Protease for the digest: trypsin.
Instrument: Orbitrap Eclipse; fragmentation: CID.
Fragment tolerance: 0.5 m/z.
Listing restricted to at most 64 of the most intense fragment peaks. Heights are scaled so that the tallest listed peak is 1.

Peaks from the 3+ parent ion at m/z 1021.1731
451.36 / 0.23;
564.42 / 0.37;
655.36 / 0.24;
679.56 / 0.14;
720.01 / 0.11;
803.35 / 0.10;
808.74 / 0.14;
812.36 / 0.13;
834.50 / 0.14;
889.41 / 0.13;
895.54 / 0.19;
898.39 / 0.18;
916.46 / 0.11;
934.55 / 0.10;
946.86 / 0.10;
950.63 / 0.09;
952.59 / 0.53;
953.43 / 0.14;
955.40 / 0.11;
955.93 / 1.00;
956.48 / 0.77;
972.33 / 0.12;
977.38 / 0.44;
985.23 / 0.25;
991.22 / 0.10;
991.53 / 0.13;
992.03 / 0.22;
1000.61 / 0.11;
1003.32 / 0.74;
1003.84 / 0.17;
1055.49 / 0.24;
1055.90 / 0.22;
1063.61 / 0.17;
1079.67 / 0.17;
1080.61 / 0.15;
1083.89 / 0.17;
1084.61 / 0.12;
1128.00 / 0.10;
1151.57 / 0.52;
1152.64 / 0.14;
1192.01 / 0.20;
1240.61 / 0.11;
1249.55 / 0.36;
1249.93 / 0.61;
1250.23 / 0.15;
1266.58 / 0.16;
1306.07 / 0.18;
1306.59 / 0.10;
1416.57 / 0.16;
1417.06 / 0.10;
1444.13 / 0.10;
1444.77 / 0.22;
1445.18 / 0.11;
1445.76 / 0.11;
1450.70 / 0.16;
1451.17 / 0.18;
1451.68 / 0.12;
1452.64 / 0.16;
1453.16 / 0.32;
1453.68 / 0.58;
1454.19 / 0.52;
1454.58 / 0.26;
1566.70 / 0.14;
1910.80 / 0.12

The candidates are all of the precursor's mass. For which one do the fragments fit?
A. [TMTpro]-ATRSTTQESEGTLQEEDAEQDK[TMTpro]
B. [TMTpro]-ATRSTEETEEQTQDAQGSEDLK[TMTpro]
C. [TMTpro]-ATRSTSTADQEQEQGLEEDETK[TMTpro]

B, namely [TMTpro]-ATRSTEETEEQTQDAQGSEDLK[TMTpro]. The matched b and y ions number 7 for A, 26 for B and 6 for C.

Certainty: 0.99
Annotation: y1 at 451.36; y2 at 564.42; y3 at 679.56; y5 at 895.54; y6 at 952.59; y7 at 1080.61; y8 at 1151.57; y9 at 1266.58; y12^2 at 812.36; b6 at 950.63; b7 at 1079.67; b9^2 at 655.36; b10^2 at 720.01; b11 at 1566.70; b12^2 at 834.50; b13^2 at 898.39; b14 at 1910.80; b14^2 at 955.93; b15^2 at 991.53; b16^2 at 1055.49; b17^2 at 1083.89; b18^2 at 1128.00; b19^2 at 1192.01; b20^2 at 1249.93; b21^2 at 1306.07; y6-H2O at 934.55; y7-NH3 at 1063.61; b20-H2O^2 at 1240.61; y6 13C at 953.43; y8 13C at 1152.64